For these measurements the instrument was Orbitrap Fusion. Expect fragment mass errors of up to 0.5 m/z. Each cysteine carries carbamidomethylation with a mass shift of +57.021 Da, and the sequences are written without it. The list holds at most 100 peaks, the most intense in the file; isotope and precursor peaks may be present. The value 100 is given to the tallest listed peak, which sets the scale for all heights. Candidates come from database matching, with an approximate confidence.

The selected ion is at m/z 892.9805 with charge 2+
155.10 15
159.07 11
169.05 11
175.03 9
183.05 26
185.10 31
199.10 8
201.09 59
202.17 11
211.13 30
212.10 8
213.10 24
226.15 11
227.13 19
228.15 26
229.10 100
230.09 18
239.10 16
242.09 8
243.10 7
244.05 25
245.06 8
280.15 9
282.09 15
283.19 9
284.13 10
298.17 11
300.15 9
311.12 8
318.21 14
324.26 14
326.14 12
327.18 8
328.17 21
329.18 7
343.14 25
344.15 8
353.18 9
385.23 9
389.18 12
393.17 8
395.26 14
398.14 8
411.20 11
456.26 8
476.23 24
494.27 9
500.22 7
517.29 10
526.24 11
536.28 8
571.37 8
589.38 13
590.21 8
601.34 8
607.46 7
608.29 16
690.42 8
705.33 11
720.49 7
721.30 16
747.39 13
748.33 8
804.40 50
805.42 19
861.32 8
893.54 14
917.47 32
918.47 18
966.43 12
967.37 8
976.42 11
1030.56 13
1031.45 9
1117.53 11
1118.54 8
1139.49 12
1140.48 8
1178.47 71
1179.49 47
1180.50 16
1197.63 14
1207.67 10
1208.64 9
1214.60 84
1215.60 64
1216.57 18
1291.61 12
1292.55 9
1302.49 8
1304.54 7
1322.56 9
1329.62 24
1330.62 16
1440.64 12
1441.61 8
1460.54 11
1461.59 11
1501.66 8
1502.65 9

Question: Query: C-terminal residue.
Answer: That is lysine (K).

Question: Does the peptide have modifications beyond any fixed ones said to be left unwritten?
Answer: Yes, record a heavy SILAC label on K17.

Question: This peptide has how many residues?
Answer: Peptide length = 17 residues.

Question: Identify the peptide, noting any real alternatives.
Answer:
* DLVQDPSLLGGTISAYK(+8.01) (confident, 99%)

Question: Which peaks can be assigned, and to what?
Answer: 155.10: y1, 201.09: a2, 211.13: b2-18, 229.10: b2, 300.15: a3 or y2-18, 311.12: b3-17, 318.21: y2, 328.17: b3, 389.18: y3, 456.26: b4, 476.23: y4, 589.38: y5, 690.42: y6, 720.49: y14-18^2, 747.39: y7, 804.40: y8, 805.42: y8+i, 917.47: y9, 918.47: y9+i, 1030.56: y10, 1031.45: y10+i, 1117.53: y11, 1118.54: y11+i, 1197.63: y12-17, 1214.60: y12, 1215.60: y12+i, 1291.61: b13-18, 1292.55: b13-18+i, 1329.62: y13, 1330.62: y13+i